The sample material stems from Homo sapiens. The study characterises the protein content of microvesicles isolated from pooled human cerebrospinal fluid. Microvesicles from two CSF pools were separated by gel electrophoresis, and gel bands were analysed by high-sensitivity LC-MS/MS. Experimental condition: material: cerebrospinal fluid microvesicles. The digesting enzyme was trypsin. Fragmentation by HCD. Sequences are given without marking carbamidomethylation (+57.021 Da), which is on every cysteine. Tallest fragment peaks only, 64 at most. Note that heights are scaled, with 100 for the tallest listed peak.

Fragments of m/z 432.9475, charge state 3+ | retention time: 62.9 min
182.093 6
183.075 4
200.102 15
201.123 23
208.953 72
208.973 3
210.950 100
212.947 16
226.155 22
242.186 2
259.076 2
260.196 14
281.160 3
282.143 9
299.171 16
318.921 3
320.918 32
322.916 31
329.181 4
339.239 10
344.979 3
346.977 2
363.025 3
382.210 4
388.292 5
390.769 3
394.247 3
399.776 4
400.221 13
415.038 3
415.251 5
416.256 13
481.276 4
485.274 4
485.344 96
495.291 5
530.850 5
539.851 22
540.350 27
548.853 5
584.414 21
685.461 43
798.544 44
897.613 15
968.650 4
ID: TVQAVLTVPKLK
Match probability: 99%
Competing matches: none
PTMs: none; Intensity explained: 56%; Bonds covered: 9 of 11; Organism: Homo sapiens
Peak annotations: 260.196 [y2], 388.292 [y3], 485.344 [y4], 584.414 [y5], 685.461 [y6], 798.544 [y7], 399.776 [y7^2+], 897.613 [y8], 968.650 [y9], 548.853 [y10^2+], 201.123 [b2], 329.181 [b3], 400.221 [b4], 242.186 [y2-H2O], 390.769 [y7-H2O^2+], 539.851 [y10-H2O^2+], 540.350 [y10-NH3^2+], 382.210 [b4-H2O], 481.276 [b5-H2O], 200.102 [int. QA], 226.155 [int. PK], 299.171 [int. VQA], 339.239 [int. PKL]